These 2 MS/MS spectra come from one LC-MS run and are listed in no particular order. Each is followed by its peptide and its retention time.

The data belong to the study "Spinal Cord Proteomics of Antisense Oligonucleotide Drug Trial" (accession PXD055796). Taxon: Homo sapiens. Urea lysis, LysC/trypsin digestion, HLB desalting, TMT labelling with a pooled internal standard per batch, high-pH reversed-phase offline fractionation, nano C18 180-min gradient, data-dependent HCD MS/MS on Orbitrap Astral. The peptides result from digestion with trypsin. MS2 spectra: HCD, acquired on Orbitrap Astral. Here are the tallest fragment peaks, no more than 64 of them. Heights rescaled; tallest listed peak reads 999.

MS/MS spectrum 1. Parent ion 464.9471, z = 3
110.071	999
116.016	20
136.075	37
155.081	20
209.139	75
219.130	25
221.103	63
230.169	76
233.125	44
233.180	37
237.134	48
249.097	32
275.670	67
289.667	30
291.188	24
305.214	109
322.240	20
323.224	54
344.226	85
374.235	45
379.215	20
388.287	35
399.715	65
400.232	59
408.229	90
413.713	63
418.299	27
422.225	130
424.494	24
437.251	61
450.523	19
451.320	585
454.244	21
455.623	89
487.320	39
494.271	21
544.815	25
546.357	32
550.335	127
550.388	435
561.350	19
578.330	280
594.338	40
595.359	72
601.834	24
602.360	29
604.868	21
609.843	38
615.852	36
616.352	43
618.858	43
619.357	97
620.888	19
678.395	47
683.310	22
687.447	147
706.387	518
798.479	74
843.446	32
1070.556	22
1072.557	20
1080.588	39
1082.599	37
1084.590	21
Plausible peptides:
- [+304.2071]-GALC[+57.0215]HVK[+304.2071], 0.85
Peak annotations:
m/z 110.07: Imm-H
m/z 451.32: y1
m/z 706.39: b4
m/z 550.39: y2
m/z 687.45: y3
m/z 422.23: b5++
m/z 305.21: cleaved tag
m/z 344.23: y3++
m/z 209.14: int HV-CO
m/z 237.13: int HV
m/z 678.40: a4
m/z 546.36: b3
m/z 843.45: b5
Recorded at 1.7 min

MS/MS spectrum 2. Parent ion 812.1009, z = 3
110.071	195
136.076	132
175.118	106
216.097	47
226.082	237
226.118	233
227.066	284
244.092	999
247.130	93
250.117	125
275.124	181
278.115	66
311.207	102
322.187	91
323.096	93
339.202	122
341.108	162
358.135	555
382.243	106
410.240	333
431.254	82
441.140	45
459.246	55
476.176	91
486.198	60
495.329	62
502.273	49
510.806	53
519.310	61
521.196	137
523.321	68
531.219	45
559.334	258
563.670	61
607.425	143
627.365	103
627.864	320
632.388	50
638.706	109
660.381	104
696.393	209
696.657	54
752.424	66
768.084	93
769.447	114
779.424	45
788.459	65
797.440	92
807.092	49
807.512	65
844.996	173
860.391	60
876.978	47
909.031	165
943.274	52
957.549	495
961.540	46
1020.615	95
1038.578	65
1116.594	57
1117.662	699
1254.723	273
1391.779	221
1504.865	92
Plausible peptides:
- DQNYPGAIAIHHPNVAEK[+304.2071]R, 0.99
Peak annotations:
m/z 244.09: b2
m/z 1117.66: y7
m/z 358.14: b3
m/z 957.55: y15++
m/z 410.24: int PGAIA
m/z 627.86: y8++
m/z 227.07: b2-NH3
m/z 1254.72: y8
m/z 559.33: y7++
m/z 226.08: b2-H2O
m/z 226.12: int PGA
m/z 1391.78: y9
m/z 696.39: y9++
m/z 110.07: Imm-H
m/z 275.12: int HH
m/z 845.00: y12++
m/z 909.03: y14++
m/z 341.11: b3-NH3
m/z 607.43: y2
m/z 521.20: b4
m/z 136.08: Imm-Y
m/z 250.12: int NY-CO
m/z 339.20: int PGAI
m/z 175.12: y1
m/z 1020.62: y6
m/z 247.13: int HH-CO
m/z 1504.87: y10
m/z 322.19: int AIH
m/z 523.32: int PGAIAI
m/z 278.12: int NY
m/z 788.46: y11++
m/z 459.25: int AIHH
m/z 510.81: y6++
m/z 216.10: a2
Recorded at 2.3 min